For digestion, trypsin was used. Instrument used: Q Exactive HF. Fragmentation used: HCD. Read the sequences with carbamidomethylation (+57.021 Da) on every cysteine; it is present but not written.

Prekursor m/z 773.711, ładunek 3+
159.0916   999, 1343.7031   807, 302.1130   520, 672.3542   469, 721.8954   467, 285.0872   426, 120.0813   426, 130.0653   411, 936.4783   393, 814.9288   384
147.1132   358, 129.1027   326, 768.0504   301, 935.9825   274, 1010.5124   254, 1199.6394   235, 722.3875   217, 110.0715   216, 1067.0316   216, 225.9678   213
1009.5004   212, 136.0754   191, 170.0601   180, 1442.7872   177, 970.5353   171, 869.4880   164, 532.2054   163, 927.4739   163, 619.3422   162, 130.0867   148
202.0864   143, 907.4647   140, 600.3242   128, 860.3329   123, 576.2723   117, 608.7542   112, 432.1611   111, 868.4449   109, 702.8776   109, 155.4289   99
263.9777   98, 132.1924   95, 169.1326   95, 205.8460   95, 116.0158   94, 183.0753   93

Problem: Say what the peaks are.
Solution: y1 +K 147.1132, y5 619.3422, y7 +HI 869.4880, y8 +T 970.5353, y10 +TQ 1199.6394, y10²⁺ 600.3242, y12 +GS 1343.7031, y12²⁺ 672.3542, y13 +V 1442.7872, y13²⁺ 721.8954, y14²⁺ +W 814.9288, y16²⁺ +GQ 907.4647, y17²⁺ +G 935.9825, y18²⁺ +F 1009.5004, y19²⁺ +D 1067.0316, b2 +WD 302.1130, y1-H2O 129.1027, y1-NH3 130.0867, y17-NH3²⁺ 927.4739, b7-NH3 860.3329, precursor-NH3³⁺ 768.0504, immonium H 110.0715, immonium F 120.0813, immonium W 159.0916, y17²⁺ isotope 936.4783

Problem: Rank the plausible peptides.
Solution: WDFGGQWVGSTQTHIMELVK, high, 99%

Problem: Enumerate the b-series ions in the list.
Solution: b2.

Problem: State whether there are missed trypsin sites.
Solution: Zero missed sites.

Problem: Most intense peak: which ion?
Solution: The signal at m/z 159.0916 is annotated immonium W: the immonium ion of tryptophan.